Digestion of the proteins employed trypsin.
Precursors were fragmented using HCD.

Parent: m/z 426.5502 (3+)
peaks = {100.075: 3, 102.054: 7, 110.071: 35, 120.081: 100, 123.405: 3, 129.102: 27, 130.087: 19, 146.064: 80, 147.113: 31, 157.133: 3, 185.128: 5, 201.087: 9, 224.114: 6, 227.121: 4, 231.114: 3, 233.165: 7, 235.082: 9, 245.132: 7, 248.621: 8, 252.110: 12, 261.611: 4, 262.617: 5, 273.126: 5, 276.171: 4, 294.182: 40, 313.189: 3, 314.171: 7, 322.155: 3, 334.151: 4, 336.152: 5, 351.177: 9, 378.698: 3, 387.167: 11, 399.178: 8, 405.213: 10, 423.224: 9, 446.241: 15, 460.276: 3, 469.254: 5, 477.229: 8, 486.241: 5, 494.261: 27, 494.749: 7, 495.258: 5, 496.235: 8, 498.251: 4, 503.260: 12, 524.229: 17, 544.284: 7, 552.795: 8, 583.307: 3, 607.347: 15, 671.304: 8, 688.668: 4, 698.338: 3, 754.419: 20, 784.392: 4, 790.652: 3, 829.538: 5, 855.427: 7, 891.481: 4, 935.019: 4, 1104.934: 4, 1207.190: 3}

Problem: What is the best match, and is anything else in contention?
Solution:
1) (ac)-MVNHFIAEFK	99%

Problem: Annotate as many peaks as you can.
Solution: 102.054 immonium E; 110.071 immonium H; 120.081 immonium F; 129.102 y1-H2O; 130.087 y1-NH3; 146.064 a1; 147.113 y1; 157.133 int(IA-CO); 185.128 int(IA); 201.087 int(AE); 224.114 int(NH-CO); 245.132 a2; 252.110 int(NH); 262.617 b4²⁺; 273.126 b2; 276.171 y2-H2O; 294.182 y2; 314.171 int(IAE); 336.152 b5²⁺; 351.177 int(VNH); 387.167 b3; 399.178 int(NHF); 405.213 y3-H2O; 423.224 y3; 446.241 y7²⁺; 469.254 int(HFIA); 477.229 y4-NH3; 494.261 y4; 494.749 y8-NH3²⁺; 496.235 a4; 503.260 y8²⁺; 524.229 b4; 544.284 y9-NH3²⁺; 552.795 y9²⁺; 607.347 y5; 671.304 b5; 754.419 y6; 784.392 b6; 855.427 b7; 891.481 y7